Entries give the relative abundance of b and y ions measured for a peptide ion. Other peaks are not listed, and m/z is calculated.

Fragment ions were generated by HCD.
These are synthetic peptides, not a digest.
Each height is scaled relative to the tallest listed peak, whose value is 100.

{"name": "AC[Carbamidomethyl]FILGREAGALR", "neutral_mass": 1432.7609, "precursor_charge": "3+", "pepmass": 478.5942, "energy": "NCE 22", "masses": [175.119,232.075,288.203,359.240,379.143,386.725,409.721,415.236,416.262,471.778,474.242,487.299,492.228,509.761,528.320,538.271,573.790,601.854,605.312,616.341,662.333,681.869,947.477], "heights": [1,18,1,1,5,1,1,11,2,18,1,1,2,1,24,1,1,100,1,1,1,4,1], "ion": ["y1","b2","y2","y3","b3","y7++","b7++","y8++","y4","y9++","b8++","y5","b4","b9++","y10++","b10++","b11++","y11++","b5","y6","b6","y12++","b8"]}

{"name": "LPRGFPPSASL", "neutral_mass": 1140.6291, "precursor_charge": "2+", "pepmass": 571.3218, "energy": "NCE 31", "masses": [132.102,219.134,334.698,383.224,426.740,462.259,474.256,505.775,571.335,668.388,852.473,923.510,1010.542,1028.552], "heights": [21,43,21,7,11,17,6,14,100,7,23,40,13,6], "ion": ["y1","y2","b6++","b7++","b8++","b9++","y5","b10++","b5","b6","b8","b9","b10","y10"]}

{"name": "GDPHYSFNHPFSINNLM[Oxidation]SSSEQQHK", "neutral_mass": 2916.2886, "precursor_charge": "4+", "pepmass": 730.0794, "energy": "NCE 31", "masses": [147.113,173.056,270.108,284.172,378.685,407.167,412.230,422.201,465.717,528.220,539.235,570.231,576.590,595.777,614.285,621.628,650.281,652.799,657.263,663.297,667.315,669.331,693.797,709.820,750.329,750.339,756.363,783.362,804.331,807.360,809.878,837.717,843.396,864.382,883.403,883.412,918.374,920.924,930.428,931.939,1055.433,1077.463,1190.547,1304.590], "heights": [15,3,3,28,7,13,8,9,14,9,16,13,7,8,4,4,11,3,4,7,7,14,21,5,14,14,53,3,4,51,7,2,40,68,29,29,9,16,100,11,18,38,3,2], "ion": ["y1","b2","b3","y2","y6++","b4","y3","y7++","y8++","b9++","y9++","b5","b15+++","y10++","b16+++","y16+++","b11++","y11++","b6","b17+++","y17+++","y5","b12++","y12++","b20+++","b13++","y6","y20+++","b7","b14++","y14++","y21+++","y7","b15++","y22+++","y15++","b8","b16++","y8","y16++","b9","y9","y10","y11"]}

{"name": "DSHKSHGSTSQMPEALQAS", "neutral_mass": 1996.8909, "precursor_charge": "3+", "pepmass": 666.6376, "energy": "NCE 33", "masses": [106.050,177.087,305.146,340.125,375.170,468.220,469.210,512.726,555.252,576.755,642.275,690.802,692.311,715.362,755.323,790.842,846.403,847.384,911.413,1152.503,1283.543], "heights": [26,34,10,11,1,4,4,2,4,38,99,7,3,5,61,100,4,30,11,6,14], "ion": ["y1","y2","y3","b3","b7++","b4","b9++","b10++","b5","b11++","b12++","b13++","b6","y7","b14++","b15++","y8","b16++","b17++","b11","b12"]}

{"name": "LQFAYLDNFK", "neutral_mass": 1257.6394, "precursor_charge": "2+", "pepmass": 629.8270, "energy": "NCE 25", "masses": [147.113,242.150,294.181,389.218,400.203,408.224,435.721,460.255,509.256,523.251,573.285,623.319,636.335,736.403,799.398,851.430,870.436,965.473,1017.504,1112.541,1145.563], "heights": [1,89,2,16,1,4,1,6,2,8,6,2,13,1,23,1,27,1,100,1,1], "ion": ["y1","b2","y2","b3","y6++","y3","y7++","b4","y8++","y4","y9++","b5","y5","b6","y6","b7","y7","b8","y8","b9","y9"]}

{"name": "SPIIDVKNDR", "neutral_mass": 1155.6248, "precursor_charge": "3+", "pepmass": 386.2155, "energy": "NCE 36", "masses": [175.119,185.092,266.646,290.146,298.176,316.180,373.693,404.189,430.235,486.777,532.284,631.352,746.379,859.463,972.547], "heights": [65,19,23,13,7,32,17,100,12,2,89,49,75,23,2], "ion": ["y1","b2","y4++","y2","b3","y5++","y6++","y3","y7++","y8++","y4","y5","y6","y7","y8"]}

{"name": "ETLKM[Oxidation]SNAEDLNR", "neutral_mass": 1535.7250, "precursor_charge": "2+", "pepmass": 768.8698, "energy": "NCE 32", "masses": [175.119,231.098,289.162,344.182,402.246,472.277,517.273,533.235,597.283,619.312,646.315,653.825,704.348,706.344,717.353,820.387,831.396,918.428,1065.463,1135.494,1193.558,1306.642], "heights": [18,19,10,5,45,7,22,2,49,6,21,25,12,2,26,2,27,100,68,2,12,3], "ion": ["y1","b2","y2","b3","y3","b4","y4","y9++","y10++","b5","y5","y11++","y12++","b6","y6","b7","y7","y8","y9","b10","y10","y11"]}